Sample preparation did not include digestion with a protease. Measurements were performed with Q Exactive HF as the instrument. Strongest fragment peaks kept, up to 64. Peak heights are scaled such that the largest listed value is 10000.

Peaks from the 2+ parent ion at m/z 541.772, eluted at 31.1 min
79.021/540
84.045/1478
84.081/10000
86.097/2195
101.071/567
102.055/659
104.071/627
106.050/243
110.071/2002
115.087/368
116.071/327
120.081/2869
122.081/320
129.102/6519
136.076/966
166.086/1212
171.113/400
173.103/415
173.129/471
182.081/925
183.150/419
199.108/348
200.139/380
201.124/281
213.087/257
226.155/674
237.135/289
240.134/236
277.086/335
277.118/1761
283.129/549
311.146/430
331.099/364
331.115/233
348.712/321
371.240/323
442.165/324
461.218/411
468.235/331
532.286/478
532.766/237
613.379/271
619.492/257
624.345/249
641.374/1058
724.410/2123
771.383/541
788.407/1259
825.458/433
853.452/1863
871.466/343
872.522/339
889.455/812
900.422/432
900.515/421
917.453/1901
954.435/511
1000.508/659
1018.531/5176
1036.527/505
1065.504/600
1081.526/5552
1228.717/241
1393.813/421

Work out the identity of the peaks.
y1 +F	166.09
y3 +M[+15.9949]E	442.17
y8	954.44
b2 +KA	200.14
b6	641.37
b7 +M[+15.9949]	788.41
b8 +E	917.45
y2-H2O	277.12
b6-NH3	624.35
b7-CH4SO	724.41
b7-NH3	771.38
b8-CH4SO	853.45
b8-NH3	900.42
a6	613.38
a8	889.46
prec-H2O++	532.77
E-H2O immonium	84.05
K-NH3 immonium	84.08
E immonium	102.06
F immonium	120.08

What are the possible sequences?
KAREGVM[+15.9949]EF
Assignment confidence: good
Could also be: -

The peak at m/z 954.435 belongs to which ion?
That's y8 at m/z 954.435, in other words the last 8 residues (AREGVMEF), charge 1+.

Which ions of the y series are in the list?
y1, y3 and y8.